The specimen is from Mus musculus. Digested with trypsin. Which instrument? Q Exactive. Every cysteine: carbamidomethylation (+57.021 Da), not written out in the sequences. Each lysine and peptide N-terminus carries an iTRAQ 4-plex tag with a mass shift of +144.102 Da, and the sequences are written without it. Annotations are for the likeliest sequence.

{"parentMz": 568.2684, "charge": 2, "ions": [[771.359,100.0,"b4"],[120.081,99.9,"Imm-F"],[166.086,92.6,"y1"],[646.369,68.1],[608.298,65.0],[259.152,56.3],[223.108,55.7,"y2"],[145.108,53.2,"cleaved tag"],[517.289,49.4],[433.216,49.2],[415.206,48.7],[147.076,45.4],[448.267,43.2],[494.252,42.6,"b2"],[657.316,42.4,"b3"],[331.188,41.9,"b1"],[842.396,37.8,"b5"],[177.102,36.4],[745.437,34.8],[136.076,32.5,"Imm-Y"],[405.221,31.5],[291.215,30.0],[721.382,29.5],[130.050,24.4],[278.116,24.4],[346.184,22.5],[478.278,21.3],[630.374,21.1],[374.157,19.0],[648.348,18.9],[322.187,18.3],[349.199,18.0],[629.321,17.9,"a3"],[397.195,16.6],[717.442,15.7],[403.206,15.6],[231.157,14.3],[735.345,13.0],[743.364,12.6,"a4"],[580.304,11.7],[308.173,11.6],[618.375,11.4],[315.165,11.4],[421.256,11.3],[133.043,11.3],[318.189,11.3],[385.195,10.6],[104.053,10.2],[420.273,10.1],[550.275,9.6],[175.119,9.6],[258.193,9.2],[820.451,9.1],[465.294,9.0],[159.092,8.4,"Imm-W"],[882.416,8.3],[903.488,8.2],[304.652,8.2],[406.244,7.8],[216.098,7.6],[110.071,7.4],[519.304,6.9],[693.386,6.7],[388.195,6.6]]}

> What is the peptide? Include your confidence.
WYYNAAGF 0.99

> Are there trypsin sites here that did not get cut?
Zero.

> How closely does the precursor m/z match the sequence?
Compared with the calculated m/z (568.2701), the error amounts to -3.0 ppm.

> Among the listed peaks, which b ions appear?
b1, b2, b3, b4 and b5.